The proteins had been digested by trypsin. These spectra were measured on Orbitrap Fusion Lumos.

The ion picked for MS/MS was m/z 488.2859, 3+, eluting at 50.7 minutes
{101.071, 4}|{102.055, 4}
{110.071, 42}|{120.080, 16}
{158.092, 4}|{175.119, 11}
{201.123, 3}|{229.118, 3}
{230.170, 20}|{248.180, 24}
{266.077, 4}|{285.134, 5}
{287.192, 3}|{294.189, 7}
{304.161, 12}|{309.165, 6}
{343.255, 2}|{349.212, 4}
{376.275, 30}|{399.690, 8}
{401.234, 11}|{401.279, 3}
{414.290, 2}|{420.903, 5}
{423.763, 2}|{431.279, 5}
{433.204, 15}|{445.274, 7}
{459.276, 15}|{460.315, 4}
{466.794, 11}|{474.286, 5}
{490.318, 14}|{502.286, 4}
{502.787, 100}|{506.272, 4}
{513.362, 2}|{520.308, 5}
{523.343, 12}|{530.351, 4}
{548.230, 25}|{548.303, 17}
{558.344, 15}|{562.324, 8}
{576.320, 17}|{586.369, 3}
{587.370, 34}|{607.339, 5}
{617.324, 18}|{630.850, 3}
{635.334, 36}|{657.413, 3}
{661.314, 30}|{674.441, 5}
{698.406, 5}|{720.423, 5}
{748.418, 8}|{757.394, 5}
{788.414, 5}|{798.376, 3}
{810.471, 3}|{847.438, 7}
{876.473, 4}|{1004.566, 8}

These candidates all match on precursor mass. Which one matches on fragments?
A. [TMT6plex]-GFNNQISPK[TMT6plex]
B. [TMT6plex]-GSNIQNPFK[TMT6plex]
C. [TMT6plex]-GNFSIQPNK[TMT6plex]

C = [TMT6plex]-GNFSIQPNK[TMT6plex]. How many b and y ions match? 3 for A, 3 for B and 10 for C.

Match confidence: confident
Peak annotations: 635.33 b4+; 587.37 y3+; 376.28 y1+; 230.17 intact tag; 617.32 b4-H2O+; 548.30 b3+; 120.08 imm(F); 490.32 y2+; 401.23 b2+; 748.42 b5+; 294.19 y3++; 520.31 a3+; 607.34 a4+; 698.41 y4-NH3+; 720.42 a5+; 876.47 b6+; 101.07 imm(Q); 287.19 b1+